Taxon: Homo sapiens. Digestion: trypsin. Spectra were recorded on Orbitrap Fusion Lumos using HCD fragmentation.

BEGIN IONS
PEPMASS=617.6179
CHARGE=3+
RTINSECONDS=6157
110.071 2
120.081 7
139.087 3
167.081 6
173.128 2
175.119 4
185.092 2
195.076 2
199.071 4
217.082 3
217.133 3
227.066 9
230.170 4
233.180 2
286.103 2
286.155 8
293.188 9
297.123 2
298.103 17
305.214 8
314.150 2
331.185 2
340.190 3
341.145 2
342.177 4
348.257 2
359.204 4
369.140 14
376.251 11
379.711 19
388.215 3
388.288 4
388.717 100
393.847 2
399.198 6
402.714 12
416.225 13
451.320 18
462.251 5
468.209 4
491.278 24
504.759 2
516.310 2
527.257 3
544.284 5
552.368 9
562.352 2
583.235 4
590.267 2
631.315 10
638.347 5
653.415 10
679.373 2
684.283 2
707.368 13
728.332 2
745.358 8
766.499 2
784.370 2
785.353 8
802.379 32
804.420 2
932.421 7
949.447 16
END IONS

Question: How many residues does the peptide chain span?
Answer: It has 14 residues.

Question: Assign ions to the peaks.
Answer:
ion	m/z
y1 +R	175.119
y3 +PS	359.204
y4 +G	416.225
y5 +Q	544.284
y6 +S	631.315
y7 +N	745.358
y8 +G	802.379
y9 +F	949.447
b1 +[+304.2071]-A	376.251
b2 +D	491.278
b3 +F	638.347
y3-NH3	342.177
y4-NH3	399.198
y5-NH3	527.257
y7-NH3	728.332
y8-H2O	784.370
y8-NH3	785.353
y9-NH3	932.421
b4-H3PO4	707.368
b5-H3PO4	804.420
a1	348.257
immonium F	120.081
cleaved tag	305.214

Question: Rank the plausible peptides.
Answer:
* [+304.2071]-ADFS[+79.9663]PFGNSQGPSR - 0.99

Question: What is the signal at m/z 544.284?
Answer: The signal at m/z 544.284 corresponds to y5, namely the last 5 residues (QGPSR), charge 1+.